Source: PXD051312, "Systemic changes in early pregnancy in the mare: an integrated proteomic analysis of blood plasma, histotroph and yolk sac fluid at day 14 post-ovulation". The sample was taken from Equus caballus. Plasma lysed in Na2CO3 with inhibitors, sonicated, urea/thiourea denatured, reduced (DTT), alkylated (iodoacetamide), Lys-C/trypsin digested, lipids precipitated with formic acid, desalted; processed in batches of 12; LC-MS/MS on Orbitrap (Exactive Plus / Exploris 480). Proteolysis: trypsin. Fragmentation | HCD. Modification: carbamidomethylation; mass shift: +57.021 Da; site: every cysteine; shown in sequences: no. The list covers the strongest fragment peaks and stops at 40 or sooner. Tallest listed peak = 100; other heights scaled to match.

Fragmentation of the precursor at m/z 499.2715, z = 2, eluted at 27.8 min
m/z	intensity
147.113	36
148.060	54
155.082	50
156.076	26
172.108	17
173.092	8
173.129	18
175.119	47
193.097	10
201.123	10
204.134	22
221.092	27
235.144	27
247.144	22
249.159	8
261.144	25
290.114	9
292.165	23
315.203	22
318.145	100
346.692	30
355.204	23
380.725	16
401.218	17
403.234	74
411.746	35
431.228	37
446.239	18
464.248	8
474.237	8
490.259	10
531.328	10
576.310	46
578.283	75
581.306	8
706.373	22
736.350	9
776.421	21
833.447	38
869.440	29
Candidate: KYKPGYLE, probability 98%
Elemental formula: C48H72N10O13; Theoretical neutral mass: 996.5280 Da; Share of listed intensity explained: 45%; Backbone bonds with an ion: 5 of 7; Measured neutral mass: 996.528 Da; Order not fixed by the main ion series: P4-Y6
Annotated peaks: 148.060: y1, 261.144: y2, 292.165: b2, 318.145: int(PGY), 403.234: b3-NH3, 431.228: int(PGYL), 446.239: int(YKPG), 578.283: y5, 706.373: y6, 833.447: b7-NH3, 869.440: y7